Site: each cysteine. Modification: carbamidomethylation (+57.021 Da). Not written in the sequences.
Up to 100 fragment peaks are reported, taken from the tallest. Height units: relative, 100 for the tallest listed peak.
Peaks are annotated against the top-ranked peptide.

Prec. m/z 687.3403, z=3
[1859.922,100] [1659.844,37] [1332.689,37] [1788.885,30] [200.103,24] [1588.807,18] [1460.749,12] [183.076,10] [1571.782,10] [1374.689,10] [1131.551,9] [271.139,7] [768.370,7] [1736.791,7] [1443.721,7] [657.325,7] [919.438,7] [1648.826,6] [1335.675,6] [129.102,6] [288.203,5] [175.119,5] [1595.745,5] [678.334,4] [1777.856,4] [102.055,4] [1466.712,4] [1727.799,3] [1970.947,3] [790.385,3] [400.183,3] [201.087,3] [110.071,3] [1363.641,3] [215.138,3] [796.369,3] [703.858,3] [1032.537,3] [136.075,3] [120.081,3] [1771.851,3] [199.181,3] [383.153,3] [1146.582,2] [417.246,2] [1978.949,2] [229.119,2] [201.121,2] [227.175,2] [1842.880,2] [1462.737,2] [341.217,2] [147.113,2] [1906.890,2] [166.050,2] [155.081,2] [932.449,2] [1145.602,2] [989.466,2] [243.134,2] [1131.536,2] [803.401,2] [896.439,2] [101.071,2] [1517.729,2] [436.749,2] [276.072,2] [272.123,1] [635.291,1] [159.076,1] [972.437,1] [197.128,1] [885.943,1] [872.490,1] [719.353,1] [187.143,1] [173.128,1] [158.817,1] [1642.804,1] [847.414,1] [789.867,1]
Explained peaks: 175.119 = y1 +R | 288.203 = y2 +L | 417.246 = y3 +E | 872.490 = y7 | 436.749 = y7 2+ | 1332.689 = y11 | 1460.749 = y12 +Q | 1588.807 = y13 +Q | 1659.844 = y14 +A | 1788.885 = y15 +E | 1859.922 = y16 +A | 200.103 = b2 +AQ | 271.139 = b3 +A | 400.183 = b4 +E | 1443.721 = y12-NH3 | 1571.782 = y13-NH3 | 885.943 = y15-H2O 2+ | 1842.880 = y16-NH3 | 1970.947 = y17-NH3 | 183.076 = b2-NH3 | 383.153 = b4-NH3 | 201.087 = int. AE | 215.138 = int. EL-CO | 243.134 = int. EL | 272.123 = int. AEA | 101.071 = imm(Q) | 102.055 = imm(E) | 120.081 = imm(F)
Proposed peptides: {"AQAEAQQPTFDALRDELR at M+1": 0.60, "AQAEAQ[+0.9840]QPTFDALRDELR": 0.15}

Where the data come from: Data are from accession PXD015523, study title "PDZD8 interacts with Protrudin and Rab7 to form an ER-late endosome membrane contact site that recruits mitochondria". Source species: Homo sapiens. Sample details: strain: HCT116; material: cells; treatment: DSP crosslinking; extract: immunoprecipitation, on-bead tryptic digest. Enzyme used for proteolysis: trypsin. The mass spectrometer used for acquisition was Q Exactive Plus. Fragments with a clear isotope pattern were recalculated as singly charged ions.